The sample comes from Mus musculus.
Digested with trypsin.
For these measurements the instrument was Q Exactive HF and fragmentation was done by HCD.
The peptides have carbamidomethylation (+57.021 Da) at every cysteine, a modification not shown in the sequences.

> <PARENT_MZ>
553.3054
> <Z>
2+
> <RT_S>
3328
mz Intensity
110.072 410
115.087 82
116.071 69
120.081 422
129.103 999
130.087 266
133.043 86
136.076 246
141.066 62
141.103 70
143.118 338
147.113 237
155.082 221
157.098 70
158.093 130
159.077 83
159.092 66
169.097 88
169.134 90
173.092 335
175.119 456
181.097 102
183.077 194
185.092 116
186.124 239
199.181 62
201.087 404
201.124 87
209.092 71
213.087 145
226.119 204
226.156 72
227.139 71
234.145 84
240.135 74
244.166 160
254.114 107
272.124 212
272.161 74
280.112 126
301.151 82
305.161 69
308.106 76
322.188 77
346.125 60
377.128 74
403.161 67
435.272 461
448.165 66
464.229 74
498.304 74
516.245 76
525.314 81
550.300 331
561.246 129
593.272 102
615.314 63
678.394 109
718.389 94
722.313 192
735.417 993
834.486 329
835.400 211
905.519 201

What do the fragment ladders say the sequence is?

The 2+ precursor at m/z 553.3054 corresponds to a neutral mass of 1104.596 Da.

For the y series, read from the C-terminus and start from water plus a proton (19.018):
y1 175.119: +156.101 = R
y2 322.188: +147.069 = F
y3 435.272: +113.084 = L/I
y4 550.300: +115.028 = D
y5 678.394: +128.094 = K
y6 735.417: +57.023 = G
y7 834.486: +99.069 = V
y8 905.519: +71.033 = A
Going from the last y ion to the whole peptide (MH+): 200.08 = a gap, perhaps A + E

b series | from N-terminus | start H+ (1.007):
b2 201.087: +200.080 = a gap, perhaps A + E
b3 272.124: +71.037 = A

These steps get as far as <200.080>AVGKDLFR, leaving the gaps open. Read L as L or I.

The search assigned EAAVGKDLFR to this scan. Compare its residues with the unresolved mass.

200.080 = EA (calculated 200.080)
The peptide's calculated mass is 1104.593 Da.

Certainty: secure, 99%
Annotated peaks:
175.119	y1+
322.188	y2+
435.272	y3+
550.300	y4+
678.394	y5+
735.417	y6+
834.486	y7+
905.519	y8+
201.087	b2+
272.124	b3+
158.093	y1-NH3+
305.161	y2-NH3+
718.389	y6-NH3+
183.077	b2-H2O+
254.114	b3-H2O+
173.092	a2+
129.103	internal VG-CO
157.098	internal VG
186.124	internal GK
301.151	internal GKD
120.081	Imm-F